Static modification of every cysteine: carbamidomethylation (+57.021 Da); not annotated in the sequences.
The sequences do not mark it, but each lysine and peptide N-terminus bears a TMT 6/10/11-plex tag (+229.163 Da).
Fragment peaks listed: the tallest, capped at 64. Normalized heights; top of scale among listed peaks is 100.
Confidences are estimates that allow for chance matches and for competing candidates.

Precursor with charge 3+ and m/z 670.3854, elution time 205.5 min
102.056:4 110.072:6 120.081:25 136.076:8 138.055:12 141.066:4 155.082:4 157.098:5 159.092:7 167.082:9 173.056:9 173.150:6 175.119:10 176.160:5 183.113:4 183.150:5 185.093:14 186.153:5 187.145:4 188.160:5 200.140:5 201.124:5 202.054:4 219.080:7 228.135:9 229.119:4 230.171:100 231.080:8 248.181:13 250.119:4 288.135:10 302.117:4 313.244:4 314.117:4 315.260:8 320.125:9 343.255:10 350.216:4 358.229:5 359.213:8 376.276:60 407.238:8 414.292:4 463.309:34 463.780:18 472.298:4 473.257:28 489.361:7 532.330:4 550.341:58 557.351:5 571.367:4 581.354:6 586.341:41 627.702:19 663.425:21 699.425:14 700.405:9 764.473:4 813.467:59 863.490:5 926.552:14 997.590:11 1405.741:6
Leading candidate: QDLLNIAM[Oxidation]TTLSSK (prob. 0.99)
Explained intensity: 59%
Backbone bonds with an ion: 12 of 13
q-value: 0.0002
Stretches of unproven order: M8-T9
Peak labels: 183.113 = int LS-18; 200.140 = int LN-28; 201.124 = int LS; 219.080 = int AM[Oxidation]; 228.135 = int LN; 229.119 = int DL; 230.171 = intact tag; 358.229 = b1; 376.276 = y1; 463.309 = y2; 473.257 = b2; 532.330 = y3-18; 550.341 = y3; 586.341 = b3; 663.425 = y4; 699.425 = b4; 764.473 = y5; 813.467 = b5; 926.552 = b6; 997.590 = b7

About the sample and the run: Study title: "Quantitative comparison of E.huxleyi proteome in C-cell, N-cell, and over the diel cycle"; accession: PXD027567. The origin of the sample is Emiliania huxleyi. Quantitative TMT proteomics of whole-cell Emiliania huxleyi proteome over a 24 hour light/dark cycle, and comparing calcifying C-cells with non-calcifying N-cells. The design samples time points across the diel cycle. enzyme=trypsin. Which instrument and fragmentation? Q Exactive HF and HCD.